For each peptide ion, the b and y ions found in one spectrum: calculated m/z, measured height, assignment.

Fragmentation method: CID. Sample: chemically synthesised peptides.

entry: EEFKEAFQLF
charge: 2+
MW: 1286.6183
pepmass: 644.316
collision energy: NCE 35
Product m/z, Int., annotation
259.092, 700, b2
279.170, 6401, y2
406.161, 400, b3
407.229, 2500, y3
441.206, 400, b7(2+)
505.235, 2200, b8(2+)
515.274, 300, y8(2+)
534.256, 500, b4
554.297, 5400, y4
561.777, 10000, b9(2+)
579.795, 200, y9(2+)
625.334, 1000, y5
663.298, 400, b5
734.336, 3501, b6
754.377, 900, y6
881.404, 2300, b7
882.472, 2100, y7
1009.463, 6401, b8
1029.540, 1500, y8
1122.547, 1100, b9
$$$$

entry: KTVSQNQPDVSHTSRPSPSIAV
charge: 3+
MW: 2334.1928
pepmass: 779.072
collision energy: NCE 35
Product m/z, Int., annotation
329.218, 417, b3
393.709, 417, b7(2+)
416.250, 417, b4
442.235, 417, b8(2+)
457.259, 417, y9(2+)
486.292, 1250, y5
499.749, 417, b9(2+)
544.309, 834, b5
573.324, 834, y6
576.312, 2083, y11(2+)
592.799, 834, b11(2+)
619.828, 1250, y12(2+)
658.352, 1250, b6
661.328, 5000, b12(2+)
669.362, 6251, y13(2+)
670.377, 4166, y7
711.852, 4166, b13(2+)
726.876, 1250, y14(2+)
755.368, 1667, b14(2+)
786.410, 1250, b7
826.478, 1250, y8
833.419, 4583, b15(2+)
881.945, 834, b16(2+)
896.453, 2917, y17(2+)
913.510, 3334, y9
925.461, 2083, b17(2+)
960.482, 834, y18(2+)
998.490, 7085, b9
1003.998, 7503, y19(2+)
1014.558, 4583, y10
1017.504, 5417, b19(2+)
1053.532, 5834, y20(2+)
1074.046, 9583, b20(2+)
1097.559, 1667, b10
1104.056, 10000, y21(2+)
1109.564, 5417, b21(2+)
1151.617, 1667, y11
1184.591, 1667, b11
1238.649, 1250, y12
1337.717, 417, y13
1549.797, 417, y15
$$$$

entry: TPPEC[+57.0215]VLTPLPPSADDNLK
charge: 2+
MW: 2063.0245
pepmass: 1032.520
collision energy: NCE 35
Product m/z, Int., annotation
374.240, 200, y3
425.203, 300, b4
604.294, 200, y5
634.330, 200, y12(2+)
675.331, 700, y6
684.302, 900, b6
690.872, 200, y13(2+)
740.406, 200, y14(2+)
762.363, 500, y7
797.386, 2300, b7
820.422, 400, y15(2+)
859.416, 400, y8
884.943, 300, y16(2+)
898.434, 3601, b8
933.469, 1200, y17(2+)
956.468, 8799, y9
981.996, 100, y18(2+)
995.487, 500, b9
1069.552, 100, y10
1108.571, 3701, b10
1166.605, 10000, y11
1205.623, 300, b11
1267.653, 4199, y12
1380.737, 1200, y13
1389.708, 100, b13
1460.745, 300, b14
1479.805, 700, y14
1575.772, 400, b15
1690.799, 400, b16
1768.879, 200, y16
1865.931, 1100, y17
$$$$

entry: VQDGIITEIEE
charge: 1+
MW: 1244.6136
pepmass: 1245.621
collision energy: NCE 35
Product m/z, Int., annotation
513.267, 600, b5
519.230, 100, y4
620.277, 400, y5
626.351, 2100, b6
727.398, 1100, b7
733.361, 2300, y6
846.445, 100, y7
856.441, 7500, b8
903.467, 800, y8
969.525, 9399, b9
1018.494, 1100, y9
1098.568, 10000, b10
1146.552, 500, y10
$$$$

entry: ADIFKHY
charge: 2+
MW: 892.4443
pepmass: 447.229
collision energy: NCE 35
Product m/z, Int., annotation
182.081, 2200, y1
187.071, 900, b2
300.155, 1100, b3
319.140, 4299, y2
354.197, 10000, y5(2+)
356.692, 1200, b6(2+)
411.711, 3401, y6(2+)
575.319, 200, b5
594.303, 4800, y4
707.388, 2100, y5
712.378, 900, b6
822.414, 200, y6
$$$$

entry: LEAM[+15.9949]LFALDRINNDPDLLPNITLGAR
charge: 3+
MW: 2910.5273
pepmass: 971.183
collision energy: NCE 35
Product m/z, Int., annotation
416.262, 200, y4
421.248, 500, y8(2+)
461.206, 200, b4
477.790, 100, y9(2+)
517.309, 400, y5
574.291, 200, b5
630.393, 200, y6
640.372, 1000, y12(2+)
645.350, 100, b11(2+)
697.886, 100, y13(2+)
702.371, 200, b12(2+)
721.359, 300, b6
744.436, 500, y7
754.907, 200, y14(2+)
759.393, 400, b13(2+)
792.396, 500, b7
811.928, 300, y15(2+)
816.906, 1801, b14(2+)
841.489, 10000, y8
865.433, 400, b15(2+)
868.471, 200, y16(2+)
905.480, 500, b8
922.946, 1100, b16(2+)
946.521, 600, y17(2+)
954.573, 2400, y9
979.488, 700, b17(2+)
1004.035, 500, y18(2+)
1020.507, 200, b9
1036.030, 3301, b18(2+)
1060.577, 1000, y19(2+)
1067.657, 700, y10
1096.095, 1700, y20(2+)
1169.629, 2000, y21(2+)
1176.608, 400, b10
1182.684, 300, y11
1198.120, 200, b21(2+)
1226.171, 700, y22(2+)
1279.737, 1801, y12
1289.692, 800, b11
1299.689, 200, y23(2+)
1305.186, 200, b23(2+)
1394.764, 200, y13
1403.735, 200, b12
1517.778, 200, b13
1632.805, 600, b14
$$$$

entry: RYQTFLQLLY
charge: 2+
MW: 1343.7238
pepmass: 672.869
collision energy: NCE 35
Product m/z, Int., annotation
295.165, 800, y2
408.249, 200, y3
448.230, 200, b3
469.248, 400, b7(2+)
525.790, 4399, b8(2+)
536.308, 400, y4
549.278, 100, b4
582.332, 10000, b9(2+)
649.392, 900, y5
696.346, 300, b5
809.430, 800, b6
937.489, 900, b7
1050.573, 2200, b8
1163.657, 400, b9
$$$$

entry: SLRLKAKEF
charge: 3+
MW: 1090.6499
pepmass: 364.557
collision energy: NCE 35
Product m/z, Int., annotation
166.086, 4347, y1
201.123, 1304, b2
247.634, 435, y4(2+)
295.129, 435, y2
299.705, 1304, b5(2+)
311.682, 870, y5(2+)
335.224, 870, b6(2+)
357.224, 2174, b3
399.271, 10000, b7(2+)
423.224, 870, y3
446.274, 7394, y7(2+)
463.793, 6088, b8(2+)
470.309, 3044, b4
494.261, 7829, y4
502.816, 4347, y8(2+)
598.404, 1304, b5
669.441, 870, b6
$$$$